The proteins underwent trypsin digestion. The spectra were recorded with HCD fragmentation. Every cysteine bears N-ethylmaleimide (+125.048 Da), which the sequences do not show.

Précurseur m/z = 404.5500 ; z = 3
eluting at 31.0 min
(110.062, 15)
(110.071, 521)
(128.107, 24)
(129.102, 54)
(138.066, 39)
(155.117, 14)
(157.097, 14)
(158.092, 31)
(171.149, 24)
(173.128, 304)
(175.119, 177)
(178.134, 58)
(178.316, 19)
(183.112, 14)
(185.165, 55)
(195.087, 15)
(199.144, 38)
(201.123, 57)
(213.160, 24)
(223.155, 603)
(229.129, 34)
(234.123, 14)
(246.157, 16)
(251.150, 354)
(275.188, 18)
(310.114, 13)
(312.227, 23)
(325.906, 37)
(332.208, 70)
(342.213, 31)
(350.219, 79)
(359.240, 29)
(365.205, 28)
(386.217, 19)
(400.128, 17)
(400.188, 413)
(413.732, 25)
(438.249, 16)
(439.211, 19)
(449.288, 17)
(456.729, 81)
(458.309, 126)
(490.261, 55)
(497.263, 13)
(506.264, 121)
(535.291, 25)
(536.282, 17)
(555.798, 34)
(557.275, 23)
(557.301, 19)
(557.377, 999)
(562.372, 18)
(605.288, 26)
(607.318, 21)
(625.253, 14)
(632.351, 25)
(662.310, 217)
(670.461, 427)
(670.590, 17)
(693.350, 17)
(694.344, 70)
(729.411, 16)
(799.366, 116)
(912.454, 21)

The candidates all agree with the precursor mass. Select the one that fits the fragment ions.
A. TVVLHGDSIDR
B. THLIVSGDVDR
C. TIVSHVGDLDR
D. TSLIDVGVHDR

Candidate A.

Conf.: 0.99
Fragment matches: 110.071 -> H immonium; 400.188 -> y7++; 173.128 -> a2; 662.310 -> y6; 175.119 -> y1; 506.264 -> y9++; 799.366 -> y7; 456.729 -> y8++; 350.219 -> int VLH; 201.123 -> b2; 490.261 -> y4; 555.798 -> y10++; 158.092 -> y1-NH3; 605.288 -> y5; 312.227 -> int VVL; 912.454 -> y8; 449.288 -> int VVLH; 183.112 -> b2-H2O; 497.263 -> y9-H2O++; 310.114 -> int HGD